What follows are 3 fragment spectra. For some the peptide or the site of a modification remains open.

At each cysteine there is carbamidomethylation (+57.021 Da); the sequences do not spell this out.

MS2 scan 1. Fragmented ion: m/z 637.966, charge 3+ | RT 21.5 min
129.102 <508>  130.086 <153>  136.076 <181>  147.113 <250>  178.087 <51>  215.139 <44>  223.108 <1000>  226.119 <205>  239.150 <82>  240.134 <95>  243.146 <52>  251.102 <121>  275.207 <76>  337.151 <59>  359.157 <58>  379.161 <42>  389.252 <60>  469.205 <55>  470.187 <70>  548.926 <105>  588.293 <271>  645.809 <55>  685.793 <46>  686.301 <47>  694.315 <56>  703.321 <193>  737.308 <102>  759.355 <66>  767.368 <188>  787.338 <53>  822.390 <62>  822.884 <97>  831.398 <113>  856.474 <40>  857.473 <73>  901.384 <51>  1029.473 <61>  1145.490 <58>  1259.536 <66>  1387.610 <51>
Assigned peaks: 129.102 is y1-H2O, 130.086 is y1-NH3, 136.076 is Y immonium, 147.113 is y1, 223.108 is a2, 243.146 is internal NK, 251.102 is b2, 275.207 is y2, 359.157 is internal KN(+0.98)D, 379.161 is b3, 389.252 is y3, 588.293 is y9++, 645.809 is y10++, 694.315 is y11-H2O++, 703.321 is y11++, 737.308 is b6, 767.368 is y12++, 822.390 is y13-H2O++, 822.884 is y13-NH3++, 831.398 is y13++
Call: SYQKN(+0.98)DWRDAEENKK, almost certain

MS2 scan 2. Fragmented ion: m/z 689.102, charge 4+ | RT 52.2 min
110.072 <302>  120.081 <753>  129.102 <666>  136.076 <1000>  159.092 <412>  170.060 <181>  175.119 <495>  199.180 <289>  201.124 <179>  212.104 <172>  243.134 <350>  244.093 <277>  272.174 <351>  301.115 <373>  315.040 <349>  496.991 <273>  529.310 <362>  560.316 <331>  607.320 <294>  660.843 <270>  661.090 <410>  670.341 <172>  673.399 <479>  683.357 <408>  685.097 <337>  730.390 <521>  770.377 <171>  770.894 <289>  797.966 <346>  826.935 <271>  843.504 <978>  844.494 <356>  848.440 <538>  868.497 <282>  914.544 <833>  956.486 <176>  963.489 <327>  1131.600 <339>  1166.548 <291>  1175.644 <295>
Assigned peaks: 120.081 is F immonium, 136.076 is Y immonium, 175.119 is y1, 212.104 is b2, 244.093 is internal AGD, 529.310 is y4, 730.390 is y6, 826.935 is y14++
Call: NPNAGDKFKEISFAYEVLSNPEKR, about even

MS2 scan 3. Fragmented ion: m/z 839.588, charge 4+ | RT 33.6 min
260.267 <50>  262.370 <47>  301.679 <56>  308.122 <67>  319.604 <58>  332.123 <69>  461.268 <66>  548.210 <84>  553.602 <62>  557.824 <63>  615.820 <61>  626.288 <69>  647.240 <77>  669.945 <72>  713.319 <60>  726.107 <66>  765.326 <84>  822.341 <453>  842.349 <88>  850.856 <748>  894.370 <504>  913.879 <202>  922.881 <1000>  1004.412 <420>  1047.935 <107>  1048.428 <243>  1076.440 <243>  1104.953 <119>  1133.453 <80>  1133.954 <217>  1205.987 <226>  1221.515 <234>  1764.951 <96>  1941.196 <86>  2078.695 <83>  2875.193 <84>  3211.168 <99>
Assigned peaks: 308.122 is internal SYG, 626.288 is y6, 669.945 is y23+++, 713.319 is y7, 765.326 is y17++, 822.341 is y19++, 842.349 is y20-NH3++, 850.856 is y20++, 894.370 is y21++, 913.879 is y22-H2O++, 922.881 is y22++, 1004.412 is y23++, 1047.935 is y24++, 1048.428 is y24++ isotope, 1076.440 is y25++, 1104.953 is y26++, 1133.453 is y27++, 1221.515 is y13
Call: (+43.01)-GSYGSGGSSYGSGGGSYGSGGGGGGHGSYGSGSSSGGYR, highly likely

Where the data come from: The sample comes from Homo sapiens. Proteins were cut into peptides with trypsin. Fragmentation technique: HCD.